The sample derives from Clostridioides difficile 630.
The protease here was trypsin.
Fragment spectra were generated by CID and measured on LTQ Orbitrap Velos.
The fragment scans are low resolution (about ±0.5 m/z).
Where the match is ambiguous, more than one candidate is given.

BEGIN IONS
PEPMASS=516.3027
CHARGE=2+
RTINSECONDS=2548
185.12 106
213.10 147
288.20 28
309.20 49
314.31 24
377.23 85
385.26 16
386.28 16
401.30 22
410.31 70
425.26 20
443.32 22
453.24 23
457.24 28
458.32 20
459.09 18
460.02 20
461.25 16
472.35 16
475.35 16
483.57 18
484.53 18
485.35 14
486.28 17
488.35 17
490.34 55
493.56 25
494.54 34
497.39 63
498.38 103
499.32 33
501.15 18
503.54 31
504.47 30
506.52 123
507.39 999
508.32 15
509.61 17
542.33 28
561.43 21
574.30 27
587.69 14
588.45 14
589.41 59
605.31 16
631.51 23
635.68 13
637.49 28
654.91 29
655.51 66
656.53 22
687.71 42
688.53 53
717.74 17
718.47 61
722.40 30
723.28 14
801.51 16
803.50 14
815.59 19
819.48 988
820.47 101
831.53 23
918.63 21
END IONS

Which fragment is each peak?
* 377.23 = y3 +TEK
* 490.34 = y4 +L
* 589.41 = y5 +V
* 718.47 = y6 +E
* 819.48 = y7 +T
* 410.31 = y7(2+)
* 918.63 = y8 +V
* 213.10 = b2 +LV
* 314.31 = b3 +T
* 443.32 = b4 +E
* 542.33 = b5 +V
* 655.51 = b6 +L
* 425.26 = b4-H2O
* 637.49 = b6-H2O
* 185.12 = a2
* 507.39 = precursor-H2O(2+)
* 656.53 = b6 iso1
* 820.47 = y7 iso1

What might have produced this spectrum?
LVTEVLTEK
Est. probability: 0.99

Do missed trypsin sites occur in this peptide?
None were missed.

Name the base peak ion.
The ion observed at m/z 507.39 is precursor-H2O(2+). It represents the whole peptide after loss of water.